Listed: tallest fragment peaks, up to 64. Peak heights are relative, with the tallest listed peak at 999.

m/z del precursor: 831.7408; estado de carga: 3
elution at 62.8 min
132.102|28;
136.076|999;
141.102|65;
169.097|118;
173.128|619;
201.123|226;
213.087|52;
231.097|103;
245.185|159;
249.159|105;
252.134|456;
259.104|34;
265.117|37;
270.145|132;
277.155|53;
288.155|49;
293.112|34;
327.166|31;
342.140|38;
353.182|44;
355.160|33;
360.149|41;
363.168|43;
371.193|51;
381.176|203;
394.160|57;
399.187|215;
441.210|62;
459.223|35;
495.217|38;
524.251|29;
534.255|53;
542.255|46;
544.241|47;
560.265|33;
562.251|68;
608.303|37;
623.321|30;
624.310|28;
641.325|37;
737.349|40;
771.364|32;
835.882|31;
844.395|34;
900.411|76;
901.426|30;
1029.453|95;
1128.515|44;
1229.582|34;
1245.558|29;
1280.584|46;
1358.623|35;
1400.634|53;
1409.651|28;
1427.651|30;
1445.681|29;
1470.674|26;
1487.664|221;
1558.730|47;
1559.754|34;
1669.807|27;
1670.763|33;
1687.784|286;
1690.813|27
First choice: TVSGNTVEYELHDLEPATEYIL (90%)
Elemental formula: C111H169N25O40
Precursor error: +1.9 ppm
Bond coverage: 8 of 21
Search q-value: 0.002
Cleavage: one end was not made by the enzyme
Ions assigned:
132.102  y1 +L
245.185  y2 +I
201.123  b2 +TV
288.155  b3 +S
459.223  b5 +GN
560.265  b6 +T
1558.730  b14
1687.784  b15 +E
844.395  b15^2
270.145  b3-18
327.166  b4-18
441.210  b5-18
542.255  b6-18
641.325  b7-18
1427.651  b13-18
1670.763  b15-17
835.882  b15-17^2
173.128  a2
141.102  int(PA-28)
169.097  int(PA)
213.087  int(TE-18)
231.097  int(TE)
249.159  int(YI-28)
259.104  int(SGN)
265.117  int(EY-28)
277.155  int(YI)
293.112  int(EY)
360.149  int(SGNT)
394.160  int(TEY)
399.187  int(EPAT)
495.217  int(ELHD)
562.251  int(PATEY)
136.076  imm Y

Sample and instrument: The sample under study is from Mus musculus. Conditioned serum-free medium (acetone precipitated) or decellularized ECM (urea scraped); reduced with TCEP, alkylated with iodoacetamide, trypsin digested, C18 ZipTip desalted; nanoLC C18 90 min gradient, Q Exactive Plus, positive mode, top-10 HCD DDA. The protein sample was treated with trypsin for digestion. The spectra were recorded with HCD fragmentation.